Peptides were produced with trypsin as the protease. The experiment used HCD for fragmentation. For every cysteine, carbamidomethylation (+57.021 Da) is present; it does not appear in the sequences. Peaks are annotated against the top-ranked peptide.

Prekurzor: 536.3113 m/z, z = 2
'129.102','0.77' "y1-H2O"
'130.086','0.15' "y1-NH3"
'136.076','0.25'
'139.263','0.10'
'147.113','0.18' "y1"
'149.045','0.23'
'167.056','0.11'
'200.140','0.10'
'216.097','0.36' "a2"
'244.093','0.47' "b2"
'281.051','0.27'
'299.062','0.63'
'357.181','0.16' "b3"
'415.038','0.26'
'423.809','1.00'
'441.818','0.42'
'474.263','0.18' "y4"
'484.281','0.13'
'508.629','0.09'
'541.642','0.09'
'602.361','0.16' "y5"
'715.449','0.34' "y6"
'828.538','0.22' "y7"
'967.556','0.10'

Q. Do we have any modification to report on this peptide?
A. No reportable modification.

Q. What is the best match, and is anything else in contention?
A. NEIIKNNVK
Match confidence: high, 99%

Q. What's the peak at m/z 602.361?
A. m/z: 602.361 | Ion: y5 | Description: the last 5 residues (KNNVK), charge 1+

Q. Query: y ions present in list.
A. y1, y4, y5, y6 and y7.

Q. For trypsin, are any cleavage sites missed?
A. 1, after K5.